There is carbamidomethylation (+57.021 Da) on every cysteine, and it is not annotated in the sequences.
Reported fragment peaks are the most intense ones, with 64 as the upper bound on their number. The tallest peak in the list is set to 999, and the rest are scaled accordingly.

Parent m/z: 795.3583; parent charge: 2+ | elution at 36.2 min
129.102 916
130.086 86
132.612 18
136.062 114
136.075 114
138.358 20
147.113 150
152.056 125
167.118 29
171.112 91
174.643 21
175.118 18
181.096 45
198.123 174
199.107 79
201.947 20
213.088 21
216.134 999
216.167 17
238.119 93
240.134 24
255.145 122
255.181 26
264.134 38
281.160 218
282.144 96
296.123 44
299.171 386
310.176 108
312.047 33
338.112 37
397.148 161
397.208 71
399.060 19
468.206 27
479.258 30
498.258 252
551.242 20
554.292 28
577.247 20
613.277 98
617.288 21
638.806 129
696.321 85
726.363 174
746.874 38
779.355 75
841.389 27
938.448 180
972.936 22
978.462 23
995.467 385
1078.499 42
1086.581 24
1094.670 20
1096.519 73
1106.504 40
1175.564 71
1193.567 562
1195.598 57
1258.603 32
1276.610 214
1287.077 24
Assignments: 129.102 is y1-H2O | 130.086 is y1-NH3 | 136.075 is imm(Y) | 147.113 is y1 | 198.123 is b2-H2O | 199.107 is b2-NH3 | 213.088 is PD internal | 216.134 is b2 | 299.171 is b3-H3PO4 | 310.176 is y2 | 397.148 is b3 | 397.208 is y3 | 468.206 is PTGPD internal | 498.258 is y4 | 554.292 is b6-H3PO4 | 613.277 is y5 | 638.806 is y12-H3PO4^2 | 726.363 is y6 | 841.389 is y7 | 938.448 is y8 | 995.467 is y9 | 1078.499 is y10-H2O | 1096.519 is y10 | 1175.564 is y11-H2O | 1193.567 is y11 | 1276.610 is y12-H3PO4
Top hit: SKT(ph)PTGPDLDTSYK
Reliability: 99%
Runners-up: n/a
Mods: phosphorylation on T3
Elemental formula: C65H105N16O28P
Precursor mass error: -0.1 ppm
Matched intensity: 75%
Backbone bonds with an ion: 12 of 13
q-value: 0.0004
Taxon: Mus musculus

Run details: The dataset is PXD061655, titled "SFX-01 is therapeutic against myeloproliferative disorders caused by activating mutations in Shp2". The analysed material came from Mus musculus. The study tests whether the sulforaphane complex SFX-01 inhibits hyperactive Shp2 in a Ptpn11 D61G mouse model of Noonan syndrome. For phosphoproteomics, CD11b+ myeloid bone marrow cells from wild-type or Ptpn11 D61G heterozygous mice were treated with PBS or 10 µM SFX-01 for 2 h, and their phosphopeptides were profiled. Recorded for this sample: material: CD11b+ myeloid bone marrow cells; genotype: Ptpn11 D61G heterozygous; time: 2 h; medium: serum-free medium; extract: TiO2-enriched phosphopeptides. Cleaved with trypsin. Measured on Q Exactive.